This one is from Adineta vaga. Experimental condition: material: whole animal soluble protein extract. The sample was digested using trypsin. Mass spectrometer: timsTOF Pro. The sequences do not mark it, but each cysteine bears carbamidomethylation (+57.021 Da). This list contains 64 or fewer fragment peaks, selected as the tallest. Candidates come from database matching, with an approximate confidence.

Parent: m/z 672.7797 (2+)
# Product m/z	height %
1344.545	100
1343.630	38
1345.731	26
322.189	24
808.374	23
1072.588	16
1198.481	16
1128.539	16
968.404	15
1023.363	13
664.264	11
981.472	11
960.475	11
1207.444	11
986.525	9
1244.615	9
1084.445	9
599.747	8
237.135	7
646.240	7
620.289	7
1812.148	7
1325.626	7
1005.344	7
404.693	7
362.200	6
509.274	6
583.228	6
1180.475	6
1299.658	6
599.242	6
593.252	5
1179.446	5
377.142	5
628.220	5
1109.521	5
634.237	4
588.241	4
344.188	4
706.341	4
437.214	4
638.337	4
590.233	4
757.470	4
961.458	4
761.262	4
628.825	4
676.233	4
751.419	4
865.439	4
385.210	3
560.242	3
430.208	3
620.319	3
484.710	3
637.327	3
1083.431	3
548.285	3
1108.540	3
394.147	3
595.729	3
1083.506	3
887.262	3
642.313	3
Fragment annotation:
mz,ion
322.189,y(2)
377.142,b(3)
404.693,y(6)^2+
437.214,y(3)
484.710,y(7)^2+
590.233,y(9)-18^2+
599.242,y(9)^2+
599.747,y(9)^2+ M+1
664.264,p-17^2+
761.262,b(6)
808.374,y(6)
968.404,y(7)
1005.344,b(8)-18
1023.363,b(8)
1083.431,y(8)
1344.545,p
Likeliest peptide: FNDCHSFDFR
Confidence: 99%
Competing matches: n/a
Chemical formula: C59H77N17O18S
Monoisotopic mass: 1343.5353 Da
Precursor mass error: +7.1 ppm
Share of listed intensity explained: 41%
Backbone bonds with an ion: 7 of 9
Stretches of unproven order: H5-S6, F9-R10